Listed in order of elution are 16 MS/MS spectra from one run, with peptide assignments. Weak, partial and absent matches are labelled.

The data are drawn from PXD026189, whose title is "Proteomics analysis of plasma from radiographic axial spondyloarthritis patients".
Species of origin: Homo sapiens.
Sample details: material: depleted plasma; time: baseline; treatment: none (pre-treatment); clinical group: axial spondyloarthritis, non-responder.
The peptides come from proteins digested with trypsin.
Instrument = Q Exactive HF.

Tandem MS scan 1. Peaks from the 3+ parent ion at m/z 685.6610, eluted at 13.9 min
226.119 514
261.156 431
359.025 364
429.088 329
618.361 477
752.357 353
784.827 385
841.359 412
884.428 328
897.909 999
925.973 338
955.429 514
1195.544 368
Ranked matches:
* RPQ[+0.9840]GSTC[+57.0215]RDHENELLNK (0.30)
* RPQGSTC[+57.0215]RDHEN[+0.9840]ELLNK (0.25)
Observed mass: 2053.961 Da
Identified fragments (first sequence):
* 261.156 = y_2
* 784.827 = b_13++
* 841.359 = b_14++
* 897.909 = b_15++

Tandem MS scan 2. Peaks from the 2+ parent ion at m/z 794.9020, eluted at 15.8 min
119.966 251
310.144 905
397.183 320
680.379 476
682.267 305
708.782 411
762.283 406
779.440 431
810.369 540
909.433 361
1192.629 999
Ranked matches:
* TGTHGLLVKQEDM[+31.9898]K (0.40)
Observed mass: 1587.789 Da
Identified fragments:
* 310.144 = y_2
* 397.183 = b_4
* 680.379 = b_7
* 682.267 = y_5
* 779.440 = b_8
* 810.369 = y_6
* 909.433 = y_7
* 1192.629 = y_10

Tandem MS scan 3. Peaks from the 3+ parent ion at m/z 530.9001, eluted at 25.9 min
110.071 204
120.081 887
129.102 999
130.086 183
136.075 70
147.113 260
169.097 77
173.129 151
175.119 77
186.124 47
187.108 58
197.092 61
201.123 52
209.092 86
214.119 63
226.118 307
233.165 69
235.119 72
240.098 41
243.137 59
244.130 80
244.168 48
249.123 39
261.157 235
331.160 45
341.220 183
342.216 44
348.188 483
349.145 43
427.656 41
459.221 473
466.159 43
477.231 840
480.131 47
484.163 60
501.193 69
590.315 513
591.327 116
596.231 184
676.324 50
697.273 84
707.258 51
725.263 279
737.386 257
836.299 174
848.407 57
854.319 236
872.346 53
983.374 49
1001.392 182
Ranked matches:
* VNKDDEEFIESNK plus an aluminium ion in place of three protons (+23.958 Da), site not determined (0.90)
Protein match: Ceruloplasmin (CP, P00450) | Observed mass: 1589.678 Da
Identified fragments:
* 120.081 = imm F
* 129.102 = y_1-H2O
* 130.086 = y_1-NH3
* 147.113 = y_1
* 186.124 = a_2
* 197.092 = b_2-NH3
* 214.119 = b_2
* 244.130 = y_2-NH3
* 261.157 = y_2
* 331.160 = y_3-NH3
* 342.216 = b_3
* 348.188 = y_3
* 427.656 = b_7++
* 459.221 = y_4-H2O
* 477.231 = y_4
* 501.193 = b_8++
* 590.315 = y_5
* 596.231 = b_5
* 697.273 = a_6
* 707.258 = b_6-H2O
* 725.263 = b_6
* 737.386 = y_6
* 836.299 = b_7-H2O
* 848.407 = y_7-H2O
* 854.319 = b_7
* 983.374 = b_8-H2O
* 1001.392 = b_8

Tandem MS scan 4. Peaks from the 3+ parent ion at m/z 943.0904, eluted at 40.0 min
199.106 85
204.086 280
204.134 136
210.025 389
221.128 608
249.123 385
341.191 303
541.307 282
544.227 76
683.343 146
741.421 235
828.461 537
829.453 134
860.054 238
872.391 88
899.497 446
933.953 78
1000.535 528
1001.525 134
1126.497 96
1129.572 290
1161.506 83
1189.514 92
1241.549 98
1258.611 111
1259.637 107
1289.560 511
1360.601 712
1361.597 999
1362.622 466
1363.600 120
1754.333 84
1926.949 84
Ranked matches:
* FTPTETN[+0.9840]KAEQC[+57.0215]C[+57.0215]EETASSISLHGK via the M+1 peak (0.70)
* FTPTETNKAEQ[+0.9840]C[+57.0215]C[+57.0215]EETASSISLHGK via the M+1 peak (0.20)
Protein match: Complement component C9 (C9, P02748) | Observed mass: 2826.249 Da (M+1 peak)
Identified fragments (first sequence):
* 199.106 = internal-TP
* 204.134 = y_2
* 221.128 = a_2
* 249.123 = b_2
* 341.191 = y_3
* 541.307 = y_5
* 741.421 = y_7
* 828.461 = y_8
* 899.497 = y_9
* 1000.535 = y_10
* 1129.572 = y_11
* 1258.611 = y_12
* 1289.560 = y_23++

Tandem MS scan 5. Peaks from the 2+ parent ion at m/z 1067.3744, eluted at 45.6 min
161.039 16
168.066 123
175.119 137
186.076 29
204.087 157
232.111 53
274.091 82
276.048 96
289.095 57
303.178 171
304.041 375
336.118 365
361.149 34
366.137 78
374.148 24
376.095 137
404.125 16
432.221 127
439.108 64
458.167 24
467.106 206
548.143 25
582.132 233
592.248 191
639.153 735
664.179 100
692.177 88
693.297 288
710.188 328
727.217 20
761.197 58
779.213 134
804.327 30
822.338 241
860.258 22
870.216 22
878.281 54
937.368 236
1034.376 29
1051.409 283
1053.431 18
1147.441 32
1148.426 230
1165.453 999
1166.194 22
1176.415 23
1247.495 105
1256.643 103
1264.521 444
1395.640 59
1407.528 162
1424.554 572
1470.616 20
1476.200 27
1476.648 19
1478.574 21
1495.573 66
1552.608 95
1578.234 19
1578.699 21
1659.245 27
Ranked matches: no peptide assigned
Observed mass: 2132.734 Da

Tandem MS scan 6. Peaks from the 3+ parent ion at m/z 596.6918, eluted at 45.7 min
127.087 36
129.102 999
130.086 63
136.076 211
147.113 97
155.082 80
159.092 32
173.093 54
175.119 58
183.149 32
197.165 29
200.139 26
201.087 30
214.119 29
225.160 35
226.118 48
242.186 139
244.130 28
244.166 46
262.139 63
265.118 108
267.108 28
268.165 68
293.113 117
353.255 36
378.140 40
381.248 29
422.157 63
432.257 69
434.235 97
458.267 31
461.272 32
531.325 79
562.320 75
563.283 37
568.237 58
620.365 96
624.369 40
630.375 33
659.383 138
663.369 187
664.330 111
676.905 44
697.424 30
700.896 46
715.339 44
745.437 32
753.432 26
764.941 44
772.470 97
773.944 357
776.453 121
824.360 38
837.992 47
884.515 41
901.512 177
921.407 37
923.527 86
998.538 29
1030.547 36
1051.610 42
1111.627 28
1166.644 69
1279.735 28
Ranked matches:
* IKPAVIKYLISH[+15.9949]SFR (0.25)
Observed mass: 1787.054 Da
Identified fragments:
* 136.076 = imm Y
* 175.119 = y_1
* 225.160 = b_2-NH3
* 242.186 = b_2
* 764.941 = y_13-H2O++
* 773.944 = y_13++
* 837.992 = y_14++
* 1166.644 = y_9
* 1279.735 = y_10

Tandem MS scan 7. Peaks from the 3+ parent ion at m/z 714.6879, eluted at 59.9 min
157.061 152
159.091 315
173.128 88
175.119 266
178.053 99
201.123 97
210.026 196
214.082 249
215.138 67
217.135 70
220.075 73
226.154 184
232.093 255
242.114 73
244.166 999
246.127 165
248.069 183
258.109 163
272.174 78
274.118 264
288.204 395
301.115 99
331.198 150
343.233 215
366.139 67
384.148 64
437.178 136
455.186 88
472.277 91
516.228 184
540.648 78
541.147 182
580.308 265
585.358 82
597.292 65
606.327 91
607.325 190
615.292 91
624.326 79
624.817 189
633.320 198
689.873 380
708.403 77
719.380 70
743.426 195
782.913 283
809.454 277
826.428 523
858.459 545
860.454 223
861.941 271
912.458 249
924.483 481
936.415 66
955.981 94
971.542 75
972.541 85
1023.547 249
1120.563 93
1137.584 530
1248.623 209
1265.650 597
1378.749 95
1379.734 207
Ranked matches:
* SGSSTASWIQNVDTKYQ[+0.9840]IR (0.98)
Precursor error: +1.4 ppm | Protein match: Apolipoprotein B-100 (APOB, P04114) | Observed mass: 2141.042 Da | Residues the ladder does not order: S1-S3, Y16-Q17
Identified fragments:
* 159.091 = imm W
* 175.119 = y_1
* 214.082 = b_3-H2O
* 232.093 = b_3
* 274.118 = internal-SW
* 288.204 = y_2
* 301.115 = b_4-H2O
* 580.308 = y_4
* 624.326 = y_10-H2O++
* 624.817 = y_10-NH3++
* 633.320 = y_10++
* 689.873 = y_11++
* 708.403 = y_5
* 782.913 = y_12++
* 809.454 = y_6
* 826.428 = y_13++
* 861.941 = y_14++
* 912.458 = y_15++
* 924.483 = y_7
* 955.981 = y_16++
* 1023.547 = y_8
* 1120.563 = y_9-NH3
* 1137.584 = y_9
* 1248.623 = y_10-NH3
* 1265.650 = y_10
* 1378.749 = y_11

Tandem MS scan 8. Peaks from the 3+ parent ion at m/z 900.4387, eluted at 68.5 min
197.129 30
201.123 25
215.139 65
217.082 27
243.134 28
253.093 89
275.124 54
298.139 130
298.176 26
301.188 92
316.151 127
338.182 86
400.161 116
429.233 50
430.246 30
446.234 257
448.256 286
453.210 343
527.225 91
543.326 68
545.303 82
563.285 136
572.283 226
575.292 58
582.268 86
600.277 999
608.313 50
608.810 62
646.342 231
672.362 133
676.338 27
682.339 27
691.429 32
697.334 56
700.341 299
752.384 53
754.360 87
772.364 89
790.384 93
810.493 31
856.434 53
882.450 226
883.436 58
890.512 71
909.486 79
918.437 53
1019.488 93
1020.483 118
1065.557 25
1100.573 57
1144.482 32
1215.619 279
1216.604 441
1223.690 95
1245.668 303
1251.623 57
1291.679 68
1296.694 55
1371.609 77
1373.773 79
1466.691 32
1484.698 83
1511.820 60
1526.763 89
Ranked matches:
* EKFSDASYQ[+0.9840]SINIPVTQNMVPSSR (0.70)
* EKFSDASYQSIN[+0.9840]IPVTQNMVPSSR (0.15)
Observed mass: 2698.294 Da
Identified fragments (first sequence):
* 446.234 = y_4
* 545.303 = y_5
* 608.313 = y_11++
* 608.810 = y_11++ isotope
* 676.338 = y_6
* 772.364 = y_7-H2O
* 790.384 = y_7
* 918.437 = y_8
* 1019.488 = y_9
* 1020.483 = y_9 isotope
* 1100.573 = y_10-H2O
* 1144.482 = b_10
* 1215.619 = y_11
* 1371.609 = b_12
* 1466.691 = b_13-H2O
* 1484.698 = b_13

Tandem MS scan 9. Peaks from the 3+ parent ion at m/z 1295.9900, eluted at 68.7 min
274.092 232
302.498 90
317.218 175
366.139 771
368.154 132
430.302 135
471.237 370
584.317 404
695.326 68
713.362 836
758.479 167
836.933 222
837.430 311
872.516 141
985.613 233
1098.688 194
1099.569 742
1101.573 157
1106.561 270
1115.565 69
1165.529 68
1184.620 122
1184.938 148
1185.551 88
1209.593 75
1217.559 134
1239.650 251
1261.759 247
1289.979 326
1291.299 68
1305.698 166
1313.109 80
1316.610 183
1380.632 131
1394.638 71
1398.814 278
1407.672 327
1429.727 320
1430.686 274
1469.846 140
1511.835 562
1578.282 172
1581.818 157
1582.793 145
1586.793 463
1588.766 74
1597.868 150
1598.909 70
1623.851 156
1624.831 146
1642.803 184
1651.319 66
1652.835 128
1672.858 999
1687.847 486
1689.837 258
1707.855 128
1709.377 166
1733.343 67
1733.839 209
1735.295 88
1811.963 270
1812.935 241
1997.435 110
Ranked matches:
* SFVHLEPMSHELPC[+57.0215]GHTQTVQAHYILNGGTLLGLK via the M+1 peak (0.90)
Protein match: Alpha-2-macroglobulin (A2M, P01023) | Observed mass: 3884.948 Da (M+1 peak) | Residues the ladder does not order: S1-H4, P7-H10, E11-L12, P13-Q21, G28-L31, G33-K35
Identified fragments:
* 317.218 = y_3
* 430.302 = y_4
* 471.237 = b_4
* 584.317 = b_5
* 695.326 = b_12-H2O++
* 713.362 = b_6
* 758.479 = y_8
* 872.516 = y_9
* 985.613 = y_10
* 1098.688 = y_11
* 1165.529 = b_10
* 1239.650 = y_23++
* 1261.759 = y_12
* 1289.979 = prec-NH3+++
* 1398.814 = y_13
* 1407.672 = b_12
* 1469.846 = y_14
* 1578.282 = y_29-NH3++
* 1586.793 = y_29++
* 1642.803 = y_30-NH3++
* 1651.319 = y_30++
* 1707.855 = y_31++

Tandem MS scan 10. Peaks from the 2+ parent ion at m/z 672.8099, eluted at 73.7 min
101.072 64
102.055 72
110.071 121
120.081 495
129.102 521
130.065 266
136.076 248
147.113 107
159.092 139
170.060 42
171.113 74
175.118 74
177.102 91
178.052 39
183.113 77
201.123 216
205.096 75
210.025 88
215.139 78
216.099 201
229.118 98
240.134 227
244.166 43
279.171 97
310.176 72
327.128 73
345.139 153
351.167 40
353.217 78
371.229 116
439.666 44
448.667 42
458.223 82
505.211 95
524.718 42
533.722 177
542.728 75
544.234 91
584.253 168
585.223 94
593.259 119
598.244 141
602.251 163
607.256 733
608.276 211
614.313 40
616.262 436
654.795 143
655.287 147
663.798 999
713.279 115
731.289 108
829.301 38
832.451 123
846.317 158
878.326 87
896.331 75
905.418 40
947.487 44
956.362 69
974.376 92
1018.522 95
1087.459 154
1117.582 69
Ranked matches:
* EKLQDEDLGFL and a potassium ion in place of a proton (+37.956 Da), position not fixed by the fragments (0.90)
Protein match: Complement factor B (CFB, P00751) | Observed mass: 1343.605 Da
Identified fragments:
* 102.055 = a_1
* 120.081 = imm F
* 171.113 = internal-LG
* 177.102 = internal-GF-CO
* 205.096 = internal-GF
* 240.134 = b_2-H2O
* 279.171 = y_2
* 353.217 = b_3-H2O
* 371.229 = b_3
* 439.666 = b_7-H2O++
* 448.667 = b_7++
* 505.211 = b_8++
* 524.718 = b_9-H2O++
* 533.722 = b_9++
* 584.253 = y_5-H2O
* 598.244 = b_10-H2O++
* 602.251 = y_5
* 607.256 = b_10++
* 608.276 = y_10++
* 614.313 = b_5
* 663.798 = prec-H2O++
* 713.279 = y_6-H2O
* 731.289 = y_6
* 846.317 = y_7
* 878.326 = b_7-H2O
* 896.331 = b_7
* 956.362 = y_8-H2O
* 974.376 = y_8
* 1087.459 = y_9

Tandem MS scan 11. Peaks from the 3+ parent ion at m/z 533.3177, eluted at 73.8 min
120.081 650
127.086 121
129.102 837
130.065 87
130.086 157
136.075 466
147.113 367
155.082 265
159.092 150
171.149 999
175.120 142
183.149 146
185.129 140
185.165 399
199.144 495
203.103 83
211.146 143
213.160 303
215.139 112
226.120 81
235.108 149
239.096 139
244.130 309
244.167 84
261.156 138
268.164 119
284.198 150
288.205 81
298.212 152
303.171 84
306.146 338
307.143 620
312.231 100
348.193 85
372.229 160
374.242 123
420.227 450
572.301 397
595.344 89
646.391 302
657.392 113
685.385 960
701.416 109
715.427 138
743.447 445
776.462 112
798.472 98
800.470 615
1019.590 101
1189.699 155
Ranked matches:
* KDIASGLIGPLIIC[+57.0215]K (0.99)
Precursor error: +2.5 ppm | Protein match: Ceruloplasmin (CP, P00450) | Observed mass: 1596.931 Da | Residues the ladder does not order: K1-D2, I3-G6
Identified fragments:
* 129.102 = y_1-H2O
* 130.086 = y_1-NH3
* 147.113 = y_1
* 226.120 = b_2-H2O
* 244.130 = b_2
* 268.164 = internal-IGP
* 284.198 = internal-GLI
* 307.143 = y_2
* 372.229 = y_6++
* 420.227 = y_3
* 572.301 = b_6
* 646.391 = y_5
* 657.392 = a_7
* 685.385 = b_7
* 743.447 = y_6
* 798.472 = b_8
* 800.470 = y_7

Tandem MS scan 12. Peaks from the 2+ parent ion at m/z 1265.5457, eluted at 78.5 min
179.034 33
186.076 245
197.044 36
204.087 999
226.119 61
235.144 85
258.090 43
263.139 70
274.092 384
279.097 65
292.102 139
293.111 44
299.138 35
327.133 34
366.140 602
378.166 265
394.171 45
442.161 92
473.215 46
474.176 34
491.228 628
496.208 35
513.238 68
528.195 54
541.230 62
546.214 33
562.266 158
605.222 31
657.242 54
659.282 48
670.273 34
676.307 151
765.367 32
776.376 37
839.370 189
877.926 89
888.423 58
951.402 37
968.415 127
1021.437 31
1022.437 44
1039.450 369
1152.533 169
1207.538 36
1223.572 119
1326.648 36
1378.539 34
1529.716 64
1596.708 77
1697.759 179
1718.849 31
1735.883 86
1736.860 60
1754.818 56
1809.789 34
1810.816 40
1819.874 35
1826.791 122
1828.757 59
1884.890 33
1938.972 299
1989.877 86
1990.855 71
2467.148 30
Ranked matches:
* VYDYYETD[-18.0106]EFAIAEYNAPC[+57.0215]SK (0.55)
* VYDYYETDE[-18.0106]FAIAEYNAPC[+57.0215]SK (0.30)
Protein match: Alpha-2-macroglobulin (A2M, P01023) | Observed mass: 2529.077 Da
Identified fragments (first sequence):
* 235.144 = a_2
* 258.090 = internal-PC[+57.0215]
* 263.139 = b_2
* 279.097 = internal-YD
* 293.111 = internal-YE
* 299.138 = internal-YY-CO
* 327.133 = internal-YY
* 378.166 = b_3
* 394.171 = y_3
* 442.161 = internal-YDY
* 473.215 = y_4-H2O
* 491.228 = y_4
* 513.238 = a_4
* 541.230 = b_4
* 562.266 = y_5
* 605.222 = internal-YDYY
* 659.282 = y_6-NH3
* 676.307 = y_6
* 839.370 = y_7
* 968.415 = y_8
* 1021.437 = y_9-H2O
* 1039.450 = y_9
* 1152.533 = y_10
* 1223.572 = y_11
* 1378.539 = b_11
* 1596.708 = y_14
* 1697.759 = y_15
* 1826.791 = y_16

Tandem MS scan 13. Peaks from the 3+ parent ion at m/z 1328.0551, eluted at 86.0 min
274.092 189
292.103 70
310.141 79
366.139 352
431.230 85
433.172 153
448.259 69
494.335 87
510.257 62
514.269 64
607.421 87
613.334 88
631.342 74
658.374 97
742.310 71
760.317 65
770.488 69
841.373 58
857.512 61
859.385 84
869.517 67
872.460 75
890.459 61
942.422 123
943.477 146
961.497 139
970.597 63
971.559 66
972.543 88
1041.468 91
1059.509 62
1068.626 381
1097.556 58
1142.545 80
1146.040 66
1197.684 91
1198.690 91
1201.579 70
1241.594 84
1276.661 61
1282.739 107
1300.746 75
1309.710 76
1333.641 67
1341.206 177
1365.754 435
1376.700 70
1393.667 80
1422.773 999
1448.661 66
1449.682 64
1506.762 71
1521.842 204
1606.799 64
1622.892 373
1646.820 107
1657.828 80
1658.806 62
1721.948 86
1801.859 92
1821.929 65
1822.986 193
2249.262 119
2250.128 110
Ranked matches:
* LLLPGIYTVSATAPGYDPETVTVTVGPAEPTLVNFHLK via the M+1 peak (0.90)
Protein match: Carboxypeptidase N catalytic chain (CPN1, P15169) | Observed mass: 3981.143 Da (M+1 peak) | Residues the ladder does not order: L1-G5, T8-V9, S10-T12, P14-D17, P18-V21, P27-A28, T31-V33, N34-K38
Identified fragments:
* 431.230 = internal-PGIY
* 433.172 = internal-PGYD
* 494.335 = b_5
* 607.421 = b_6
* 631.342 = internal-PGIYTV
* 658.374 = y_5
* 770.488 = b_7
* 970.597 = b_9
* 971.559 = y_8
* 1068.626 = y_9
* 1197.684 = y_10
* 1198.690 = y_10 isotope
* 1282.739 = b_13-H2O
* 1300.746 = b_13
* 1341.206 = y_25++
* 1365.754 = y_12
* 1376.700 = y_26++
* 1422.773 = y_13
* 1521.842 = y_14
* 1622.892 = y_15
* 1721.948 = y_16
* 1822.986 = y_17
* 2249.262 = y_21

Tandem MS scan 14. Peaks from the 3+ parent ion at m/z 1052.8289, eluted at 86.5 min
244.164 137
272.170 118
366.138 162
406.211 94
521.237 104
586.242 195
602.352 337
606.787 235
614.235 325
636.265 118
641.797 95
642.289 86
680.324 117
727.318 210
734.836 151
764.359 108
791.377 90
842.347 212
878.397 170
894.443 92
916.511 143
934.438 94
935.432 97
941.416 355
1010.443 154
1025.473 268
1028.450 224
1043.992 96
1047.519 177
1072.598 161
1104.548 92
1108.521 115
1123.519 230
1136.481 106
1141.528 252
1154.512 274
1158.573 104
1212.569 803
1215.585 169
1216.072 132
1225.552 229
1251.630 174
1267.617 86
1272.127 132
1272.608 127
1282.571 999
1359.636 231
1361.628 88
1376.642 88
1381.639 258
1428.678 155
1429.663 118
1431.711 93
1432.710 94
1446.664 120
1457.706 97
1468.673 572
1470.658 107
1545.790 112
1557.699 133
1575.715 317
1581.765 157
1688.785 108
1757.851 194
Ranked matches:
* C[+39.9949]LGYHLDVSLAFSEISVGAEFNKDDC[+57.0215]VK (0.70)
Observed mass: 3155.465 Da
Identified fragments:
* 406.211 = y_3
* 521.237 = y_4
* 586.242 = a_5
* 606.787 = b_11++
* 614.235 = b_5
* 636.265 = y_5
* 641.797 = y_11++
* 680.324 = b_12++
* 727.318 = b_6
* 734.836 = y_13++
* 764.359 = y_6
* 791.377 = y_14++
* 842.347 = b_7
* 878.397 = y_7
* 941.416 = b_8
* 1010.443 = b_9-H2O
* 1025.473 = y_8
* 1028.450 = b_9
* 1108.521 = y_20++
* 1123.519 = b_10-H2O
* 1141.528 = b_10
* 1154.512 = y_9
* 1212.569 = b_11
* 1215.585 = y_22++
* 1225.552 = y_10
* 1272.127 = y_23++
* 1282.571 = y_11
* 1359.636 = b_12
* 1381.639 = y_12
* 1428.678 = b_13-H2O
* 1446.664 = b_13
* 1468.673 = y_13
* 1557.699 = b_14-H2O
* 1575.715 = b_14
* 1581.765 = y_14
* 1688.785 = b_15

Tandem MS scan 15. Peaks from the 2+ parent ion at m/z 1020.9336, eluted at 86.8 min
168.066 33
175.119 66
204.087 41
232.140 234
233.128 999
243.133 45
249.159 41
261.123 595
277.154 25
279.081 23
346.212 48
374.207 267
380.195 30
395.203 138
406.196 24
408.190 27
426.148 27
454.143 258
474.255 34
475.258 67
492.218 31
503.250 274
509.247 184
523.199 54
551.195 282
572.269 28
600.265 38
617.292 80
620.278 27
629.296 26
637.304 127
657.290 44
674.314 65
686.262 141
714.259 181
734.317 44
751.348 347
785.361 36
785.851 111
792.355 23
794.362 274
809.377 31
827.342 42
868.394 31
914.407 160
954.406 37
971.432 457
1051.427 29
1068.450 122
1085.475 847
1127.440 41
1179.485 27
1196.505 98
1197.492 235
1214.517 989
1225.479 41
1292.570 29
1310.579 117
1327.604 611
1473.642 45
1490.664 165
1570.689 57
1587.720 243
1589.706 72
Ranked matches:
* C[+39.9949]YFPYLENGYNQNYGR (0.70)
Observed mass: 2039.853 Da
Identified fragments:
* 175.119 = y_1
* 232.140 = y_2
* 233.128 = internal-PY-CO
* 243.133 = internal-LE
* 249.159 = internal-YL-CO
* 261.123 = internal-PY
* 277.154 = internal-YL
* 279.081 = a_2
* 374.207 = internal-PYL
* 395.203 = y_3
* 406.196 = internal-YLE
* 408.190 = internal-YFP
* 426.148 = a_3
* 454.143 = b_3
* 492.218 = y_4-NH3
* 503.250 = internal-PYLE
* 509.247 = y_4
* 523.199 = a_4
* 551.195 = b_4
* 617.292 = internal-PYLEN
* 620.278 = y_5-NH3
* 637.304 = y_5
* 674.314 = internal-PYLENG
* 686.262 = a_5
* 714.259 = b_5
* 734.317 = y_6-NH3
* 751.348 = y_6
* 785.361 = y_13-H2O++
* 785.851 = y_13-NH3++
* 794.362 = y_13++
* 827.342 = b_6
* 914.407 = y_7
* 954.406 = y_8-NH3
* 971.432 = y_8
* 1068.450 = y_9-NH3
* 1085.475 = y_9
* 1127.440 = b_9
* 1196.505 = y_10-H2O
* 1197.492 = y_10-NH3
* 1214.517 = y_10
* 1310.579 = y_11-NH3
* 1327.604 = y_11
* 1473.642 = y_12-NH3
* 1490.664 = y_12
* 1570.689 = y_13-NH3
* 1587.720 = y_13

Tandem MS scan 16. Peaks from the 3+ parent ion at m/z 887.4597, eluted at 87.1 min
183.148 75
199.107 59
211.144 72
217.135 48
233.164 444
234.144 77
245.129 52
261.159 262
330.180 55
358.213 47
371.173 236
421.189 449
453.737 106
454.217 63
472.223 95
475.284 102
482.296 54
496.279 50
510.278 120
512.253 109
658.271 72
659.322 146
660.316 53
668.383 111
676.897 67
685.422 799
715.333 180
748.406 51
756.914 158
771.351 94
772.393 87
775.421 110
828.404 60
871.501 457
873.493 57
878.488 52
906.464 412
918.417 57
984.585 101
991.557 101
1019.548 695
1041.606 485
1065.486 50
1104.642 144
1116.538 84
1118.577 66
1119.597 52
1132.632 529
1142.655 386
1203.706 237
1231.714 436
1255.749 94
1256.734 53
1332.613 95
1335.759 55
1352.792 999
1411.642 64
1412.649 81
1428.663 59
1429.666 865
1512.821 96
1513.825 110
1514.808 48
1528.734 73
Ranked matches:
* FNRPFLMIIVPTDTQ[+0.9840]NIFFMSK (0.55)
* FNRPFLMIIVPTDTQN[+0.9840]IFFMSK (0.40)
Protein match: Alpha-1-antichymotrypsin (SERPINA3, P01011) | Observed mass: 2659.357 Da
Identified fragments (first sequence):
* 234.144 = y_2
* 358.213 = internal-PFL
* 453.737 = b_7++
* 510.278 = b_8++
* 512.253 = y_4
* 658.271 = internal-PTDTQ[+0.9840]N
* 659.322 = y_5
* 715.333 = y_12++
* 775.421 = b_6
* 906.464 = b_7
* 991.557 = a_8
* 1019.548 = b_8
* 1104.642 = a_9
* 1116.538 = y_9
* 1132.632 = b_9
* 1332.613 = y_11
* 1411.642 = y_12-H2O
* 1412.649 = y_12-NH3
* 1429.666 = y_12
* 1528.734 = y_13